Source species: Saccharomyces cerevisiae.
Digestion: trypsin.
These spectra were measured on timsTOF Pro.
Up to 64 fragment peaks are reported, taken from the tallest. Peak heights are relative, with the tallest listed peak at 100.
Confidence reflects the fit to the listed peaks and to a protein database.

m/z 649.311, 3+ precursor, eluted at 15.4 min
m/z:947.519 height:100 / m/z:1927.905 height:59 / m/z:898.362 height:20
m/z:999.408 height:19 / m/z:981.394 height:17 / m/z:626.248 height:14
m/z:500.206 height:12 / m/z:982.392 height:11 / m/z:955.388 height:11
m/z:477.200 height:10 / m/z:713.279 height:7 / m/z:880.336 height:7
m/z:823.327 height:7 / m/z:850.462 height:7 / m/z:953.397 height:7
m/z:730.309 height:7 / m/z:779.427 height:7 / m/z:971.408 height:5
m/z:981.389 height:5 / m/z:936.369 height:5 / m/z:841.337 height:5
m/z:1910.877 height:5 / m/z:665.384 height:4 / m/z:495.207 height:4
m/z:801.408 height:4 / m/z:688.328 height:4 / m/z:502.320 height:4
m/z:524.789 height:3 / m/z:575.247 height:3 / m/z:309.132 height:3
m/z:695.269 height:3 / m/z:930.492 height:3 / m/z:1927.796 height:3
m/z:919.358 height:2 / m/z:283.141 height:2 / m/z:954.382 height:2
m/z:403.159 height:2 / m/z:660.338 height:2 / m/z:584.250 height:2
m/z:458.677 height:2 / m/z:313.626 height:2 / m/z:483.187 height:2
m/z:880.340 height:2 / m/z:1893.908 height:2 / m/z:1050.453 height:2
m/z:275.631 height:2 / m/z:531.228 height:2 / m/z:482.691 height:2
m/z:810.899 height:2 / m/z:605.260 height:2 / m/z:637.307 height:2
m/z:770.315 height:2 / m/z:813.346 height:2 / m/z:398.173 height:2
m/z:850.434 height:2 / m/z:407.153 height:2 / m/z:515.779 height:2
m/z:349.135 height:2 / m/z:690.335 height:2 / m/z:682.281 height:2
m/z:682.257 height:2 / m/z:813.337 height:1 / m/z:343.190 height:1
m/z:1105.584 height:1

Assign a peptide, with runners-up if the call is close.
NGHWMSQGTPANYELIK
Probability: 99%

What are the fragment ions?
y4	502.320
y5	665.384
y6	779.427
y7	850.462
y8	947.519
y9++	524.789
y10	1105.584
b3	309.132
b4	495.207
b5	626.248
b5++	313.626
b6	713.279
b7	841.337
b8	898.362
b9	999.408
b9++	500.206
b11++	584.250
y8-NH3	930.492
y9-H2O++	515.779
b4-H2O	477.200
b6-H2O	695.269
b7-H2O	823.327
b8-H2O	880.340
b9-H2O	981.394
b11-H2O++	575.247
a7	813.346
a9	971.408
internal PAN	283.141
internal NYE	407.153
internal PANYEL	688.328
b9-H2O 13C	982.392

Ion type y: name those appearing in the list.
y4, y5, y6, y7, y8, y9 and y10.

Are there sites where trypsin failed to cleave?
Missed sites: 0.

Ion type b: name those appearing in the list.
b3, b4, b5, b6, b7, b8, b9 and b11.

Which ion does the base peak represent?
Ion y8 is the peak at m/z 947.519: the last 8 residues (PANYELIK), charge 1+.